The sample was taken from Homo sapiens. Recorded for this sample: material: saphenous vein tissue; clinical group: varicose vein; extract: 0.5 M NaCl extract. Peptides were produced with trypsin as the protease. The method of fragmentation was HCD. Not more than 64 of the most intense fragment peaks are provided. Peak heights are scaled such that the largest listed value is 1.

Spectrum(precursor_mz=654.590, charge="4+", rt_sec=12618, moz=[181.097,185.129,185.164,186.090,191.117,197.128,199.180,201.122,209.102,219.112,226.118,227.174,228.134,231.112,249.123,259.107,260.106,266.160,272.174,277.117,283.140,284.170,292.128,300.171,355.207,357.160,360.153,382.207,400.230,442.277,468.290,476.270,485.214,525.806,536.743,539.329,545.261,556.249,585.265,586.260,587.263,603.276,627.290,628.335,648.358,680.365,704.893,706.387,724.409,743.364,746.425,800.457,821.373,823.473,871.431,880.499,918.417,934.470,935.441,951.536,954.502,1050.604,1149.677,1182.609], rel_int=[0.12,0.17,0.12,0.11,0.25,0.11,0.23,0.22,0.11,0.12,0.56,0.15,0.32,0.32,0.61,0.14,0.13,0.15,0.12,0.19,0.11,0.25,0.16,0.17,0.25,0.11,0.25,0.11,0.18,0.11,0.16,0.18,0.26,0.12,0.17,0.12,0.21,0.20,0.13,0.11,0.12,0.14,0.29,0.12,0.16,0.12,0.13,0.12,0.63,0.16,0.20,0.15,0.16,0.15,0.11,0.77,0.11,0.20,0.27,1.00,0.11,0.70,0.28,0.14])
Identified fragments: 284.170 (y2 +HK) | 355.207 (y3 +A) | 468.290 (y4 +L) | 539.329 (y5 +A) | 724.409 (y7 +AN) | 823.473 (y8 +V) | 880.499 (y9 +G) | 951.536 (y10 +A) | 476.270 (y10^2) | 1050.604 (y11 +V) | 525.806 (y11^2) | 1149.677 (y12 +V) | 277.117 (b2 +EF) | 603.276 (b5 +TPQ) | 266.160 (y2-H2O) | 259.107 (b2-H2O) | 360.153 (b3-H2O) | 585.265 (b5-H2O) | 249.123 (a2) | 185.129 (internal AL) | 209.102 (internal AH) | 226.118 (internal PQ) | 228.134 (internal VAG) | 260.106 (internal QM) | 292.128 (internal YQ) | 357.160 (internal PQM) | 485.214 (internal PQMQ) | 627.290 (internal PQMQAA)
Potential peptides:
1) EFTPQMQAAYQK[+43.0058]VVAGVANALAHK (confidence 70%)
2) [+43.0058]-EFTPQMQAAYQKVVAGVANALAHK (confidence 30%)
Too few site-determining ions to place the modification firmly.
Protein's organism: Homo sapiens
Measured neutral mass: 2614.331 Da